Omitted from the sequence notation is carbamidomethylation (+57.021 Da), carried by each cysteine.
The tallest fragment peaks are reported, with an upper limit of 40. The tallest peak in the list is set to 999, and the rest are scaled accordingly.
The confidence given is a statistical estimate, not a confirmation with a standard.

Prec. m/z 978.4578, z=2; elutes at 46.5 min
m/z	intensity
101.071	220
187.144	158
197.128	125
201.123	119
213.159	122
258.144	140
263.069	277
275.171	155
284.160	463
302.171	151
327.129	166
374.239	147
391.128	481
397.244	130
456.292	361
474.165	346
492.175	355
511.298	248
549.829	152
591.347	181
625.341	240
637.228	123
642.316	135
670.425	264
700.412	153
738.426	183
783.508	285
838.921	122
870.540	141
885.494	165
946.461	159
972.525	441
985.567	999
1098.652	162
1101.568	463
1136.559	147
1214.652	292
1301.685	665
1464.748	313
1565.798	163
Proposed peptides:
1. M(ox)DQTYSLESFLNHVQK - 99%
Mods: oxidation on M1
Chemical formula: C85H130N22O29S
Theoretical neutral mass: 1954.9095 Da
Stretches of unproven order: M1-D2, Q15-K16
Fragment assignments:
101.071,imm. Q
201.123,int SL
258.144,y2-NH3
263.069,b2
275.171,y2
327.129,b3-CH4SO
374.239,y3
391.128,b3
474.165,b4-H2O
492.175,b4
511.298,y4
625.341,y5
637.228,b5-H2O
738.426,y6
838.921,y14-NH3 2+
885.494,y7
946.461,parent-CH4SO 2+
972.525,y8
1101.568,y9
1214.652,y10
1301.685,y11
1464.748,y12
1565.798,y13

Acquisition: The proteins had been digested by trypsin. Instrument: Orbitrap Exploris 480, HCD.